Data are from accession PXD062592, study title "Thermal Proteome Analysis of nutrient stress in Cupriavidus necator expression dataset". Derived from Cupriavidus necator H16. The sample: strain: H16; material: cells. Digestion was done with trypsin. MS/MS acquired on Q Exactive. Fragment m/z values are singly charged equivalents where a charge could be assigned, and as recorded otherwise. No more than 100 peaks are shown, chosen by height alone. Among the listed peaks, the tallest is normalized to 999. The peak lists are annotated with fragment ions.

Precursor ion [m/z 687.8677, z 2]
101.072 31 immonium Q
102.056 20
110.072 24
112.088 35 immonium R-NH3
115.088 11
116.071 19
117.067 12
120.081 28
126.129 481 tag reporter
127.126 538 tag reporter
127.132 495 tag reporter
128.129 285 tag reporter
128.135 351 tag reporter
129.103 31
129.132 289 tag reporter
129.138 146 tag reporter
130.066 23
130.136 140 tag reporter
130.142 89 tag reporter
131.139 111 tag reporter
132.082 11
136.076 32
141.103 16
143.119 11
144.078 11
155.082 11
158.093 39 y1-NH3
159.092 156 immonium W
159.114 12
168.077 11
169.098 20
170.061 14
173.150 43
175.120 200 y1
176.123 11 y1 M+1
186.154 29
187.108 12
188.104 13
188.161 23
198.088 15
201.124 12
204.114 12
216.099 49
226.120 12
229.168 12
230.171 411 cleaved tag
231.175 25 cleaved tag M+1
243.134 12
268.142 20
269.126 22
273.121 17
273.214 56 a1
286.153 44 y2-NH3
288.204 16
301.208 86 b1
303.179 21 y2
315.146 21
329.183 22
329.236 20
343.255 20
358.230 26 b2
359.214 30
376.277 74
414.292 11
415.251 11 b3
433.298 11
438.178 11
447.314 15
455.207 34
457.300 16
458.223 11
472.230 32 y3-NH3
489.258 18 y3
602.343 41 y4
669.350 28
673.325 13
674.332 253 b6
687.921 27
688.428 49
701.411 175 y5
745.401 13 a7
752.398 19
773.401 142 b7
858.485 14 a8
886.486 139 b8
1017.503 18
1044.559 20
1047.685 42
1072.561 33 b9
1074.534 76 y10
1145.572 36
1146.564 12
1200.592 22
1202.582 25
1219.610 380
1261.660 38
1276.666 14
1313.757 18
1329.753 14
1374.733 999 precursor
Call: [TMT6plex]-AGGGSDVLWQR
Match confidence: 99%
Modifications: a TMT 6/10/11-plex tag on the N-terminus
Elemental formula: C57[13C]4H96N17[15N]O18
Calculated monoisotopic mass: 1373.7255 Da
Precursor mass error: -3.3 ppm
Matched intensity: 78%
Backbone bonds with an ion: 8 of 10
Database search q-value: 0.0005
Taxon: Cupriavidus necator